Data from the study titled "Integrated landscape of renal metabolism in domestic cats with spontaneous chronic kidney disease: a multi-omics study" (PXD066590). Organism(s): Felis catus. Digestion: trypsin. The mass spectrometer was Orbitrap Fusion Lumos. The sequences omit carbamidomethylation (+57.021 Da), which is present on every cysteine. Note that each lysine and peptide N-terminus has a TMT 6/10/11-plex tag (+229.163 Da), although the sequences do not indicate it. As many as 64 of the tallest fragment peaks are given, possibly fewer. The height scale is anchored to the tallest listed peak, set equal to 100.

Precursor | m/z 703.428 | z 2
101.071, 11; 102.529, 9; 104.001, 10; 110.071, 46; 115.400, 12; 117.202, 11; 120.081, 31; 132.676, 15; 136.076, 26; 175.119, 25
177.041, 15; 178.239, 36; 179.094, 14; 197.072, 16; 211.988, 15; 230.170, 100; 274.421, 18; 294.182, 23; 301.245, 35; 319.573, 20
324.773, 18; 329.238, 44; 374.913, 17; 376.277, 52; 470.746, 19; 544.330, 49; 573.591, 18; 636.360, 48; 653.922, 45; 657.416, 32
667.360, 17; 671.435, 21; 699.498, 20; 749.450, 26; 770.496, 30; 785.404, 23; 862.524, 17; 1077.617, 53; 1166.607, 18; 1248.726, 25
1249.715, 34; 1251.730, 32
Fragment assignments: 376.28 -> y1 +K, 636.36 -> y3 +ME, 749.45 -> y4 +I, 862.52 -> y5 +I, 1077.62 -> y7 +SQ, 329.24 -> b1 +V, 544.33 -> b3 +SQ, 657.42 -> b4 +I, 770.50 -> b5 +I, 301.25 -> a1, 101.07 -> imm(Q), 230.17 -> cleaved tag
Putative IDs: {"VSQIIMEK": "99%"}
Formula: C57[13C]8H114N12[15N]2O17S; Theoretical neutral mass: 1404.8416 Da; Matched intensity: 43%; Bonds covered: 5 of 7; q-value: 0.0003; Organism: Felis catus; Order taken from the database: S2-Q3, M6-E7